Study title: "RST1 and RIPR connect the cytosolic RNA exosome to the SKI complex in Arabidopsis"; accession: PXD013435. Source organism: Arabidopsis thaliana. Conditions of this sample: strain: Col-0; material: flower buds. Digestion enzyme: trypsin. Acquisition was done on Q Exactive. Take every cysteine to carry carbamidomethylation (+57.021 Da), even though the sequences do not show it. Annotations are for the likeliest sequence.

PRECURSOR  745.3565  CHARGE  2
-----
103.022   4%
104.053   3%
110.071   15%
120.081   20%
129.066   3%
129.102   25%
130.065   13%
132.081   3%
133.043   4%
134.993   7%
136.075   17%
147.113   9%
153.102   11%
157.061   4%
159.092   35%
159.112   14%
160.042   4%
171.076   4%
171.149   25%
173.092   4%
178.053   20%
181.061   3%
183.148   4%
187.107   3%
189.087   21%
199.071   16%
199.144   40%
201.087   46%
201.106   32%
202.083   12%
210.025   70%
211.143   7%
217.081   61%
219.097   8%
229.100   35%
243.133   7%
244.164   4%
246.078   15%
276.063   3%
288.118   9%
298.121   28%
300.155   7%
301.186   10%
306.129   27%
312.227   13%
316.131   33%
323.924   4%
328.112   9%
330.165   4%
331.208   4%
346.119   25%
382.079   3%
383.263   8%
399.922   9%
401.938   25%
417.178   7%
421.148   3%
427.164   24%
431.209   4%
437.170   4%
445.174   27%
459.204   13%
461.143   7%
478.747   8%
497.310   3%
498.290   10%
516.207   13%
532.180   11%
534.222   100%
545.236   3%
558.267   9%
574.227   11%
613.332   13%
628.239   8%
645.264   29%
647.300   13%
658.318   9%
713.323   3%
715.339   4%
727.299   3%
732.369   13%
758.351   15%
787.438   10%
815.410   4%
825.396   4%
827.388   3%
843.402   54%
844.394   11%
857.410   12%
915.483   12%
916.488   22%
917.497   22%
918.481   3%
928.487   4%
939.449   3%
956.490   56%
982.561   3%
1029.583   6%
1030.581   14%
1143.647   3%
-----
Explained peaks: 219.097 is y2 +EA, 306.129 is y3 +S, 437.170 is y4 +M, 534.222 is y5 +P, 647.300 is y6 +L, 199.144 is b2 +VV, 312.227 is b3 +I, 383.263 is b4 +A, 498.290 is b5 +D, 658.318 is b6 +C, 715.339 is b7 +G, 843.402 is b8 +Q, 956.490 is b9 +L, 201.087 is y2-H2O, 288.118 is y3-H2O, 516.207 is y5-H2O, 825.396 is b8-H2O, 939.449 is b9-NH3, 171.149 is a2, 815.410 is a8, 928.487 is a9, 298.121 is int. PMS-H2O, 300.155 is int. IAD, 316.131 is int. PMS, 346.119 is int. CGQ, 445.174 is int. PMSE, 459.204 is int. CGQL, 461.143 is int. DCGQ, 104.053 is Imm-M, 133.043 is Imm-C(cam)
Peptide: VVIADCGQLPMSEA (firm, 99%)
Calculated monoisotopic mass: 1488.6953 Da; Precursor mass error: +2.1 ppm; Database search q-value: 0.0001; Source protein: Photosynthetic NDH subunit of lumenal location 5, chloroplastic (PNSL5, Q9ASS6); Position in protein: 246-259; Taxon: Arabidopsis thaliana; Residues whose order the peaks leave open: E13-A14